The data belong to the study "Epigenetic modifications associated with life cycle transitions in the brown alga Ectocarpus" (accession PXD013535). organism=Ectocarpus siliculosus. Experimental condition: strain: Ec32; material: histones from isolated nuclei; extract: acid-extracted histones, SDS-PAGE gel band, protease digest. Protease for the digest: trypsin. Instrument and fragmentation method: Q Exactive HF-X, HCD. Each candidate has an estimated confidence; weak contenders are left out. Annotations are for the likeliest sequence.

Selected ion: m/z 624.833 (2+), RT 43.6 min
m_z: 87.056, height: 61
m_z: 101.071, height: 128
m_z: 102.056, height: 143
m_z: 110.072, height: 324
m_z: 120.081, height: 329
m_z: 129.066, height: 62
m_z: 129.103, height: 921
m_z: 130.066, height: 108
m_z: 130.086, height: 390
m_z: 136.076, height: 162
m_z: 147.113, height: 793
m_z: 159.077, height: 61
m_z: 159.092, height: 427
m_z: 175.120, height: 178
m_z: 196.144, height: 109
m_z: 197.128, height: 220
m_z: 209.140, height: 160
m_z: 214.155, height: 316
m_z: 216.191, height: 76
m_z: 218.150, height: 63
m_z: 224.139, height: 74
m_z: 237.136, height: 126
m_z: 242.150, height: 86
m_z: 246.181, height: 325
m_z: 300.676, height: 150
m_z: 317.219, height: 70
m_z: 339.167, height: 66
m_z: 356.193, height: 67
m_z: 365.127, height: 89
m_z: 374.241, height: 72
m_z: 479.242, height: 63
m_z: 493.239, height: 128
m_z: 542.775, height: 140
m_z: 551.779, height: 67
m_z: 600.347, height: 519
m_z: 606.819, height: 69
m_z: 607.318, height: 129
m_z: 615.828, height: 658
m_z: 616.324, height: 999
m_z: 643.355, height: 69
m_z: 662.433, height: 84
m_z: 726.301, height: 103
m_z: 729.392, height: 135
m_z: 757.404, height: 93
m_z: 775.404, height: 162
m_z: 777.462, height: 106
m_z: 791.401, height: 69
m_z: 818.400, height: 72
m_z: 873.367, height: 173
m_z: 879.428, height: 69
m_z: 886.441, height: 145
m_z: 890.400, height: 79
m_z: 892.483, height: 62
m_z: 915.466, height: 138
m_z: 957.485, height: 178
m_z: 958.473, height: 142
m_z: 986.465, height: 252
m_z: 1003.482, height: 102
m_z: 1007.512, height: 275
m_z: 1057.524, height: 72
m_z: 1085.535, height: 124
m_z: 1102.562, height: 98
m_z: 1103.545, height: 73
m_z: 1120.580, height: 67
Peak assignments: a1+ 101.071, Imm-F 120.081, y1-H2O+ 129.103, y1-NH3+ 130.086, y1+ 147.113, a2+ 214.155, b2-H2O+ 224.139, b2+ 242.150, y2+ 246.181, b3-H2O+ 339.167, b8-H2O++ 493.239, b9-H2O++ 542.775, b9++ 551.779, precursor-H2O++ 615.828, precursor-NH3++ 616.324, y5+ 662.433, b6-NH3+ 726.301, y6+ 777.462, b7-NH3+ 873.367, b7+ 890.400, y7+ 892.483, b8-NH3+ 986.465, b8+ 1003.482, y8+ 1007.512, b9-NH3+ 1085.535, b9+ 1102.562
Shortlist:
#1 QLDDDRFIVK: 99%
Modifications: none; Formula: C55H89N15O18; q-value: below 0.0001; Taxon: Ectocarpus siliculosus